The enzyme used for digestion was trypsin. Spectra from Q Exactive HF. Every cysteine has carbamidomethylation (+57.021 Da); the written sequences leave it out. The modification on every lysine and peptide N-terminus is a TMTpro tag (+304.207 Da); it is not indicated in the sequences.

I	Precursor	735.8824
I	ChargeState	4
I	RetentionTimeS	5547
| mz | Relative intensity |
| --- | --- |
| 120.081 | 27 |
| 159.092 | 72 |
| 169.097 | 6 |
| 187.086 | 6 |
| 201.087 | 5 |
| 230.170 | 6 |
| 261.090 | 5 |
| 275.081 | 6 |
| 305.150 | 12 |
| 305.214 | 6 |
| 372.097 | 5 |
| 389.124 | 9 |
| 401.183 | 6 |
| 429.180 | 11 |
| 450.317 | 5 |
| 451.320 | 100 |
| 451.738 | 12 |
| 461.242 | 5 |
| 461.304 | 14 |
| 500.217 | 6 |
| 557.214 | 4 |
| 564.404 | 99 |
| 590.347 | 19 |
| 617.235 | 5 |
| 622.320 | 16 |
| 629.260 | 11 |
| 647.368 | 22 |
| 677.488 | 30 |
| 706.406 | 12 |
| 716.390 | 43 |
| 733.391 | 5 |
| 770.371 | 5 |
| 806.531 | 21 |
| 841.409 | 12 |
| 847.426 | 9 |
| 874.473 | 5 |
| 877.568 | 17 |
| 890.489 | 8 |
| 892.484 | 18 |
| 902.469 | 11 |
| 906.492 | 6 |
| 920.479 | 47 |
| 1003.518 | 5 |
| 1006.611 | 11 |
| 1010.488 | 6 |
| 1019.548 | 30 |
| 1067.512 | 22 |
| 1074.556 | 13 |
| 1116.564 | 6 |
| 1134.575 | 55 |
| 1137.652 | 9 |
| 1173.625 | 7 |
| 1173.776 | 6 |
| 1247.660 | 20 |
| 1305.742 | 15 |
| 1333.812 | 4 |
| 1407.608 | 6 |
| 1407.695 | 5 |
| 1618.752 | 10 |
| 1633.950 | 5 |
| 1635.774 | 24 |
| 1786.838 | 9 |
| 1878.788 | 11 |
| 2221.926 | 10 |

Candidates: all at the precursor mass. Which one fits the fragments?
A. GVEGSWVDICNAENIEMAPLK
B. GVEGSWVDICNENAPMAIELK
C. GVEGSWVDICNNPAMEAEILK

C

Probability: 99%
Peak annotations: 451.320 [y1] | 564.404 [y2] | 159.092 [imm W] | 1134.575 [b8] | 920.479 [b6] | 716.390 [b5-H2O] | 677.488 [y3] | 1019.548 [b7] | 1635.774 [b12] | 647.368 [b4] | 806.531 [y4] | 1247.660 [b9] | 590.347 [b3] | 892.484 [a6] | 877.568 [y5] | 1305.742 [y9] | 461.304 [b2] | 902.469 [b6-H2O] | 1006.611 [y6] | 629.260 [int PAMEAE] | 429.180 [int PAME] | 1618.752 [b12-NH3] | 847.426 [y12++] | 1786.838 [b14-NH3] | 1137.652 [y7] | 389.124 [int CNN] | 500.217 [int PAMEA] | 1116.564 [b8-H2O] | 401.183 [int WVD] | 305.214 [tag ion] | 275.081 [int CN] | 169.097 [int PA] | 201.087 [int EA] | 261.090 [int ME] | 1407.695 [b10]